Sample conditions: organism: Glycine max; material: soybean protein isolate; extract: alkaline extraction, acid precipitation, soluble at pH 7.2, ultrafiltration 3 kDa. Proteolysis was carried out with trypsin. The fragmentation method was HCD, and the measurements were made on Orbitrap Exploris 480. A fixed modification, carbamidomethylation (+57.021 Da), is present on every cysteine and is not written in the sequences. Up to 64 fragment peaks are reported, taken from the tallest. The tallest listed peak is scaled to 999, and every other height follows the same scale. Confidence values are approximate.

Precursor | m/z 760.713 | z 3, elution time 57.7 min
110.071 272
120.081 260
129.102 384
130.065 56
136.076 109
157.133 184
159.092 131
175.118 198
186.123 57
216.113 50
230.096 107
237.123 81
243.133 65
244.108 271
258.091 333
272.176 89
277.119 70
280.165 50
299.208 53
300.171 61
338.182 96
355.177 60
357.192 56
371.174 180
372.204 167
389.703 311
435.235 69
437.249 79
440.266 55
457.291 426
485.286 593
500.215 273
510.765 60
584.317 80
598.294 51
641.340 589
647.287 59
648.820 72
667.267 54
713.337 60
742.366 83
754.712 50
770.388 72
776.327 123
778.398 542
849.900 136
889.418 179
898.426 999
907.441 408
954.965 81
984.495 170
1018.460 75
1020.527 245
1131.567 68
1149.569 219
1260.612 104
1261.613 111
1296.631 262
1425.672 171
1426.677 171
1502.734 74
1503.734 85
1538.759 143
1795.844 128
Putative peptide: KGWIPCLEFELEHGFVYR
Confidence: 99%
Modified residues: only the fixed ones
Share of listed intensity explained: 88%
Cleavages seen: 16 of 17
Measured neutral mass: 2279.117 Da
Labelled peaks:
110.071  imm. H
120.081  imm. F
136.076  imm. Y
159.092  imm. W
175.118  y1
186.123  b2
216.113  internal GW-CO
230.096  internal PC-CO
243.133  internal LE
244.108  internal GW
258.091  internal PC
272.176  internal WI-CO
277.119  internal EF
300.171  internal WI
338.182  y2
355.177  b3-NH3
357.192  internal GWI
371.174  internal IPC
372.204  b3
389.703  y6²⁺
437.249  y3
457.291  a4
485.286  b4
500.215  internal PCLE
510.765  y8²⁺
584.317  y4
641.340  y5
647.287  internal PCLEF
648.820  y10²⁺
713.337  y11²⁺
742.366  b6
754.712  precursor-H2O³⁺
776.327  internal PCLEFE
778.398  y6
849.900  y13²⁺
898.426  y14²⁺
907.441  y7
954.965  y15²⁺
984.495  b8
1020.527  y8
1131.567  b9
1149.569  y9
1260.612  b10
1261.613  b10+i
1296.631  y10
1425.672  y11
1426.677  y11+i
1502.734  b12
1503.734  b12+i
1538.759  y12
1795.844  y14